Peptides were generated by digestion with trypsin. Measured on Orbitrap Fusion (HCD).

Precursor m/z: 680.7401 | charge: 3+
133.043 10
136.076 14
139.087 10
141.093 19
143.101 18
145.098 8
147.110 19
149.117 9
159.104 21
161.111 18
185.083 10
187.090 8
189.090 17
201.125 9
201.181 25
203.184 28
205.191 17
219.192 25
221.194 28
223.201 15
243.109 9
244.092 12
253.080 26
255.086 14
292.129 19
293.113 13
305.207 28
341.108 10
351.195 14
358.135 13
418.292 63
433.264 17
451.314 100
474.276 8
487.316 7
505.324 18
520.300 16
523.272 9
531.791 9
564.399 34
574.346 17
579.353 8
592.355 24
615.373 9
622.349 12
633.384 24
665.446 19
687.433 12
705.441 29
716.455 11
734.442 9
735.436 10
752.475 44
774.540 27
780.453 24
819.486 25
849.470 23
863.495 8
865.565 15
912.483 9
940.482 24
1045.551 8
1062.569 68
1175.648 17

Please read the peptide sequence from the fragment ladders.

The neutral mass is 2039.198 Da for the 3+ precursor at m/z 680.7401.

y series, C-terminal end first, starting from the mass of water plus a proton (19.018):
y1 451.314: +432.296 = K(+304.21)
y2 564.399: +113.085 = L/I
y3 665.446: +101.047 = T
y4 752.475: +87.029 = S
y5 865.565: +113.090 = L/I
Step from the last y ion to MH+: 1174.64 = a gap of unknown composition

Stepping through the b ions from the N-terminus, beginning from a proton (1.007):
b1 418.292: +417.285 = L/I with the terminal +304.21
b2 505.324: +87.032 = S
b3 592.355: +87.031 = S
b4 705.441: +113.086 = L/I
b5 819.486: +114.045 = N
b7 1062.569: +243.083 = a mass that would fit D + Q, or E + N, or G + W
b8 1175.648: +113.079 = L/I

Result: [iTRAQ8plex]-LSSLN[243.083 Da]LLSTLK[iTRAQ8plex], incomplete where a mass is shown. Mass does not tell L from I, so L stands for either.

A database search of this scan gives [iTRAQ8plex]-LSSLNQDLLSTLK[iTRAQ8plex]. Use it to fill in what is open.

243.083: QD, 243.086 by calculation
The peptide's calculated mass is 2039.209 Da.

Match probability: 99%
Annotated peaks: 243.109 [internal-NQ] | 244.092 [internal-QD] | 358.135 [internal-NQD] | 418.292 [b1] | 451.314 [y1] | 487.316 [b2-18] | 505.324 [b2] | 564.399 [y2] | 574.346 [b3-18] | 592.355 [b3] | 665.446 [y3] | 687.433 [b4-18] | 705.441 [b4] | 752.475 [y4] | 819.486 [b5] | 865.565 [y5] | 1045.551 [b7-17] | 1062.569 [b7] | 1175.648 [b8]